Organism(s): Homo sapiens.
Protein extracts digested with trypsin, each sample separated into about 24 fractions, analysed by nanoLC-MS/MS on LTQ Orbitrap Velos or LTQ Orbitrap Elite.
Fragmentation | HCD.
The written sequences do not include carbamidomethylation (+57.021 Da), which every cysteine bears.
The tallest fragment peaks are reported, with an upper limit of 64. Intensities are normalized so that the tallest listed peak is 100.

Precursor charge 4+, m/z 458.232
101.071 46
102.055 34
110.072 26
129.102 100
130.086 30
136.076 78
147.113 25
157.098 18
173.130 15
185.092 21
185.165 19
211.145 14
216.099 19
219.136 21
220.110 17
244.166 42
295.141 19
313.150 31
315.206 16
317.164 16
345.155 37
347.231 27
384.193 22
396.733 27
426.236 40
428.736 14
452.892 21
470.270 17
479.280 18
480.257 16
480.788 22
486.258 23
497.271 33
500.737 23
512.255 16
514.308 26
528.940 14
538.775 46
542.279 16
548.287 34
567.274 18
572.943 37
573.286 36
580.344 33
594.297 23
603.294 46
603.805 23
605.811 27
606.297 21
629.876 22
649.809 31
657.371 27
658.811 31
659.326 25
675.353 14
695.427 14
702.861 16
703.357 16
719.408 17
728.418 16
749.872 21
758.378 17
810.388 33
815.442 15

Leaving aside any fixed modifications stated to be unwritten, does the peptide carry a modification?
Yes, this peptide has deamidation on N13.

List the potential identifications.
IPSQAQEYGHKEN[+0.9840]KIS
Conf.: 99%

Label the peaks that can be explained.
136.076 imm(Y), 603.294 y10^2, 538.775 y9^2, 101.071 imm(Q), 426.236 b4, 572.943 y15^3, 573.286 y5-H2O, 102.055 imm(E), 810.388 y14^2, 497.271 b5, 313.150 int PSQ, 658.811 y11-NH3^2, 347.231 y3, 110.072 imm(H), 594.297 y10-H2O^2, 486.258 int EN[+0.9840]KI, 219.136 y2, 295.141 int PSQ-H2O, 211.145 b2, 428.736 y7^2

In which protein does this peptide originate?
Semenogelin-2 (SEMG2, Q02383), residues 392 to 407.

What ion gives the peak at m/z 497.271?
Ion: b5. m/z: 497.271. Corresponds to the first 5 residues (IPSQA), charge 1+.

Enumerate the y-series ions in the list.
y2, y3, y7, y9, y10, y14 and y15.